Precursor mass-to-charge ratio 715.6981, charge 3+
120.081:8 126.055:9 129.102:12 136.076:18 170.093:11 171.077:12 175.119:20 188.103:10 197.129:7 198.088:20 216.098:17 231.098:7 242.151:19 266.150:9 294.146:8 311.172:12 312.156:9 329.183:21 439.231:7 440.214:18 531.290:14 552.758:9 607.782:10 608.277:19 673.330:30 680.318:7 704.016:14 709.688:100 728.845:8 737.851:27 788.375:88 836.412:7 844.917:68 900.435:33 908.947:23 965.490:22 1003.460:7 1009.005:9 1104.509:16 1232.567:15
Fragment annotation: 175.12: y1; 531.29: y4; 266.15: y4 2+; 1003.46: y7; 1104.51: y8; 552.76: y8 2+; 1232.57: y9; 673.33: y10 2+; 737.85: y11 2+; 788.38: y12 2+; 844.92: y13 2+; 908.95: y14 2+; 965.49: y15 2+; 1009.01: y16 2+; 216.10: b2; 329.18: b3; 607.78: y9-H2O 2+; 608.28: y9-NH3 2+; 728.85: y11-H2O 2+; 836.41: y13-NH3 2+; 900.44: y14-NH3 2+; 198.09: b2-H2O; 311.17: b3-H2O; 312.16: b3-NH3; 439.23: b4-H2O; 440.21: b4-NH3; 188.10: a2; 709.69: precursor-H2O 3+; 231.10: internal TE; 242.15: internal LQ; 136.08: immonium Y
Suggested sequence: QSLQLTEIQTH[+57.0215]YDEVQR [low] / QSLQLTEIQTHYD[+57.0215]EVQR [very low]

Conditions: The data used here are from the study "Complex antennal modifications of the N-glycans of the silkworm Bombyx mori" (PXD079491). Biological source: Bombyx mori. The sample: extract: HILIC glycopeptide enrichment, trypsin in-solution digest. The peptides come from proteins digested with trypsin. These are HCD spectra acquired on Q Exactive HF.